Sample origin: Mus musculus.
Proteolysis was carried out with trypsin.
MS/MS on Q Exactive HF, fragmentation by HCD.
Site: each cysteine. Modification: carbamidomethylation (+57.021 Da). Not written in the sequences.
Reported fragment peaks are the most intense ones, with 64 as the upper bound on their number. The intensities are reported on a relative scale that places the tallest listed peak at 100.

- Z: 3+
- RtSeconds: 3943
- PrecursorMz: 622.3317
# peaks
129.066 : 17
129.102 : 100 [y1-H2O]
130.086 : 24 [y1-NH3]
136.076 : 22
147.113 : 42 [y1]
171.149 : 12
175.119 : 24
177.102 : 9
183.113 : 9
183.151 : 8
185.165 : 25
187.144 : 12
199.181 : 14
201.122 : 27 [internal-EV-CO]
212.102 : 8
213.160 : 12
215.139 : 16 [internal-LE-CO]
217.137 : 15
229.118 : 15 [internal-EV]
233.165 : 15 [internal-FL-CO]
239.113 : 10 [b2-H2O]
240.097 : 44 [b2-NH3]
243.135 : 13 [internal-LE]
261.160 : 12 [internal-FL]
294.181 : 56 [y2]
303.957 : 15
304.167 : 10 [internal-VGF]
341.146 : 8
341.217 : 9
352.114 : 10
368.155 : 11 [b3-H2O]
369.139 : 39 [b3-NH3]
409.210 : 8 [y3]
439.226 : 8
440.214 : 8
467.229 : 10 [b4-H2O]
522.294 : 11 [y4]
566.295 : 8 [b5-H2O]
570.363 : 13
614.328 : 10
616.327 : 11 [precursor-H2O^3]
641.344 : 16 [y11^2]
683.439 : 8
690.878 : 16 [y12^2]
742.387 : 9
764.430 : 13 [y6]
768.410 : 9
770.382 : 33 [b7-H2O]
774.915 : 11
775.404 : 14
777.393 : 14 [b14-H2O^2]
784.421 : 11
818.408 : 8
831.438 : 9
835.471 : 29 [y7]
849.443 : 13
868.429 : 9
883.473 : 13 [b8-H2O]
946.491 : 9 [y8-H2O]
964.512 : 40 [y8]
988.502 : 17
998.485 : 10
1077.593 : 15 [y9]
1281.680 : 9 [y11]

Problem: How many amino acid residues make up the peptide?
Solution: 16 amino acid residues.

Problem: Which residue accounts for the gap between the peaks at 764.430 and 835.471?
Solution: Taking the difference yields 71.041, in agreement with alanine (A), residue mass 71.037.

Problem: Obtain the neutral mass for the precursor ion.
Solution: 1863.973 Da, where the mass equals 3 times (m/z − 1.00728).

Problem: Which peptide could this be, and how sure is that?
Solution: {"QQEVVGFLEANKIDFK": 0.99}

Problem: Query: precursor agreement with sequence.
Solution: m/z calculated: 622.3316. Resulting error: +0.1 ppm.

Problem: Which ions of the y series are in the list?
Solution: y1, y2, y3, y4, y6, y7, y8, y9, y11 and y12.